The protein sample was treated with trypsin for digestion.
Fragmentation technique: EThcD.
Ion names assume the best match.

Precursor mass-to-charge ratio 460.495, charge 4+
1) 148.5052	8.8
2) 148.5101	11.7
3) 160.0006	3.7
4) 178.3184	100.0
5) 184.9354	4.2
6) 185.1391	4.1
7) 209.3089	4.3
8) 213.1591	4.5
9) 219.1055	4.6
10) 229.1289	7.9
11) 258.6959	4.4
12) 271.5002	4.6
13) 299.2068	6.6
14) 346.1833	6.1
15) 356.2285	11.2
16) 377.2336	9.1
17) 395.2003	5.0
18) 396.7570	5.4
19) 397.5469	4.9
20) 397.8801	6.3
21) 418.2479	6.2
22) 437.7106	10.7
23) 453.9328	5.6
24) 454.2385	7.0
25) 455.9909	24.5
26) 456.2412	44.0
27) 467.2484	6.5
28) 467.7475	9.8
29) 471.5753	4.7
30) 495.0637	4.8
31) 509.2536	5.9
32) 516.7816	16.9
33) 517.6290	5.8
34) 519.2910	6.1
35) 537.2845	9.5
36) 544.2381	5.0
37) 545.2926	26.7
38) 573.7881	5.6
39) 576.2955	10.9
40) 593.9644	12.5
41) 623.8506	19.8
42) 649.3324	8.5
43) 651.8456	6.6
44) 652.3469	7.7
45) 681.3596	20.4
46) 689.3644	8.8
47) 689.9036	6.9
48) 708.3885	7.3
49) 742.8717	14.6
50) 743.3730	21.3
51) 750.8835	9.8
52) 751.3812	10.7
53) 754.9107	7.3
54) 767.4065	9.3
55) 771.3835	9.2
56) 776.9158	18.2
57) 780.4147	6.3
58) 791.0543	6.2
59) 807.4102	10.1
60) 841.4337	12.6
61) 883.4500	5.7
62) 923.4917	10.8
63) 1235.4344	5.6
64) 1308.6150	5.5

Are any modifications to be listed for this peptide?
No, none to report.

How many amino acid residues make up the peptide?
16 residues.

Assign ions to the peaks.
y5++ 346.18, y7++ 467.25, y8++ 516.78, y9++ 545.29, y10+++ 397.55, y12++ 750.88, z9++ 537.28, z12++ 742.87, z13++ 771.38, b6+ 649.33, c3+ 299.21, c4+ 356.23, c5+ 519.29, c7+ 767.41, c9+ 923.49, c12++ 651.85, c13++ 708.39, c14++ 776.92, c15++ 841.43, prec-H2O++++ 455.99, prec-NH3++++ 456.24, int(VL) 213.16, y10+++ isotope 397.88, c12++ isotope 652.35, z12++ isotope 743.37, y12++ isotope 751.38

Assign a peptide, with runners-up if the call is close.
- LPAGYFTGVLEHLHER - 0.99

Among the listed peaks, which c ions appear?
c3, c4, c5, c7, c9, c12, c13, c14 and c15.

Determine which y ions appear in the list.
y5, y7, y8, y9, y10 and y12.

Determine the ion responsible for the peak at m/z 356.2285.
The m/z 356.2285 peak is c4+, meaning the first 4 residues (LPAG), charge 1+.

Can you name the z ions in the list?
z9, z12 and z13.